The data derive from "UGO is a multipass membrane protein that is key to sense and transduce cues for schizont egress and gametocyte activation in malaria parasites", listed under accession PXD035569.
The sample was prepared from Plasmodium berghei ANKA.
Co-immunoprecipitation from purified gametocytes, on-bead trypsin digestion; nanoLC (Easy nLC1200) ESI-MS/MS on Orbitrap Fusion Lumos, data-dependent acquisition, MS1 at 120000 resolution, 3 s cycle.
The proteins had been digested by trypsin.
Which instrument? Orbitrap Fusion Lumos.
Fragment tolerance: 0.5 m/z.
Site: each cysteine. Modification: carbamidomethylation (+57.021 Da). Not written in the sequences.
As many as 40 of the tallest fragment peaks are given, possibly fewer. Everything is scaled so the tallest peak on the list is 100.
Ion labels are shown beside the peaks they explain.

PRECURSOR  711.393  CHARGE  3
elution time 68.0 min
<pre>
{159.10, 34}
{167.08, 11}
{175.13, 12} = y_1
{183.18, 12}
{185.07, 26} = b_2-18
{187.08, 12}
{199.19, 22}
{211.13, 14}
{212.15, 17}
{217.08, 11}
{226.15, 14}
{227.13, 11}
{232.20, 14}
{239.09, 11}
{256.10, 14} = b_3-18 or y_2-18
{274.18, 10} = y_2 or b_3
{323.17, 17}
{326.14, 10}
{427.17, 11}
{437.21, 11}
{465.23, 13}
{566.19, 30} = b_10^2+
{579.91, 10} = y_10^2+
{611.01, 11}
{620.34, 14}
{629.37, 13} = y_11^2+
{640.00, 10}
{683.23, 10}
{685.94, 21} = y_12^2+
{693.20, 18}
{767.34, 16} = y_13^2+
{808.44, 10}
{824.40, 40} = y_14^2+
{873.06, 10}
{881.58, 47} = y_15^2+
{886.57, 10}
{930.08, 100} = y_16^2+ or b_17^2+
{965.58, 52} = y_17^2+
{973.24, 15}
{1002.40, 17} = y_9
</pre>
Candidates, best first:
1. TTAPNNYLVRPSFGLINVR | 99%
Formula: C96H154N28O27; Monoisotopic mass: 2131.1538 Da; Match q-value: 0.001; Protein: Vesicle-associated membrane protein, putative (PBANKA_1303700, A0A509APK6); Protein positions: 42-60; Organism: Plasmodium berghei; Order not shown by the fragments: A3-P4, P11-V18